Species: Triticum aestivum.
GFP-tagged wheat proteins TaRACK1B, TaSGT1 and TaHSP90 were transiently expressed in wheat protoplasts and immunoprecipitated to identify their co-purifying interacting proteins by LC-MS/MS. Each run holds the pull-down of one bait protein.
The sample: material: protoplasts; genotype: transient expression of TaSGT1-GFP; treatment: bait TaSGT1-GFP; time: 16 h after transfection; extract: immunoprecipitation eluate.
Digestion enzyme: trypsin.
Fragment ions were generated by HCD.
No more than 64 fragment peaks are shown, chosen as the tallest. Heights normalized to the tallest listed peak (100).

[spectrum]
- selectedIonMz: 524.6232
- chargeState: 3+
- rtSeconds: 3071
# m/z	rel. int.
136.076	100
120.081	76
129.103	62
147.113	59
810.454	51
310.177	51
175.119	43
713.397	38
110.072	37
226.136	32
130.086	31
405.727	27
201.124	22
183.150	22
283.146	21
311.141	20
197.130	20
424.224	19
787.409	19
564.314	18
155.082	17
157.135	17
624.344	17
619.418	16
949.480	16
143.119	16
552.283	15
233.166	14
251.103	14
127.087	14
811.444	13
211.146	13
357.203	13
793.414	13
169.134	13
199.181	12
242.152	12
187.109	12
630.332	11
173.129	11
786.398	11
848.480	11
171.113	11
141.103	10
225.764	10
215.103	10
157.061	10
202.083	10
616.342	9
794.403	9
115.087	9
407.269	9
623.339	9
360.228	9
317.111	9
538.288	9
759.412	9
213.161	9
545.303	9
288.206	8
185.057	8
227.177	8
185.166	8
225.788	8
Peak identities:
m/z 175.119: y1 +R
m/z 545.303: y5
m/z 616.342: y6 +A
m/z 713.397: y7 +P
m/z 357.203: y7^2
m/z 810.454: y8 +P
m/z 405.727: y8^2
m/z 311.141: b2 +FY
m/z 424.224: b3 +L
m/z 552.283: b4 +Q
m/z 793.414: y8-17
m/z 283.146: a2
m/z 242.152: AAV internal
m/z 120.081: F immonium
m/z 136.076: Y immonium
Possible peptides:
1. FYLQPLPPAEAAVR	99%
Monoisotopic mass: 1570.8508 Da | Explained intensity: 37% | Backbone bonds with an ion: 8 of 13 | Neutral mass: 1570.848 Da | Residues the ladder does not order: F1-Y2, P5-L6, E10-V13